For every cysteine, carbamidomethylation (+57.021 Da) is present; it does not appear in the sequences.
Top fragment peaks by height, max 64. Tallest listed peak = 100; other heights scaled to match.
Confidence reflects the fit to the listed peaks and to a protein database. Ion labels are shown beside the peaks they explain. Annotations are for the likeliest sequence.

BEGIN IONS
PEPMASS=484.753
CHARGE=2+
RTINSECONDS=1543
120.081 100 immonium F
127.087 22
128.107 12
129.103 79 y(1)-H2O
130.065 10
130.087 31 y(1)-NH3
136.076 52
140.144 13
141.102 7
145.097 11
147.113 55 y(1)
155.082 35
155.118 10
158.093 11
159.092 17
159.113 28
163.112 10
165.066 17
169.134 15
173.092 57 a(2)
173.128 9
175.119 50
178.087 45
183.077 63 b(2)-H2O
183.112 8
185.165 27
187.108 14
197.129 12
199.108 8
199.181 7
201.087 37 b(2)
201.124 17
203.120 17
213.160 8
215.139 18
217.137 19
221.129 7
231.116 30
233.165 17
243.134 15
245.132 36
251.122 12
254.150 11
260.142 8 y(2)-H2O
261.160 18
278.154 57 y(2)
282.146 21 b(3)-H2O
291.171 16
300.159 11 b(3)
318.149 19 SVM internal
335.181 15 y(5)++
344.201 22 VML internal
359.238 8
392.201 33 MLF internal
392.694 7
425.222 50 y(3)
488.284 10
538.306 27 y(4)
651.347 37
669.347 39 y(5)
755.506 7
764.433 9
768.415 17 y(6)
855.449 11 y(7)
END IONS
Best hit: (+42.01)-ASVMLFMK
Assignment confidence: 0.85
Calculated mass: 967.4871 Da; Share of listed intensity explained: 49%; Bond coverage: 7 of 7; Order not fixed by the main ion series: none

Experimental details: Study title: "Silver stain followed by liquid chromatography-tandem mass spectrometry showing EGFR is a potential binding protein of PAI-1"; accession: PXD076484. The biological material was derived from Homo sapiens. Sample details: strain: Panc-1; material: pancreatic ductal adenocarcinoma cells; treatment: pull-down with bait Flag-PAI-1; extract: anti-Flag immunoprecipitate. Digestion: trypsin. How were the spectra acquired? On Q Exactive Plus, using HCD.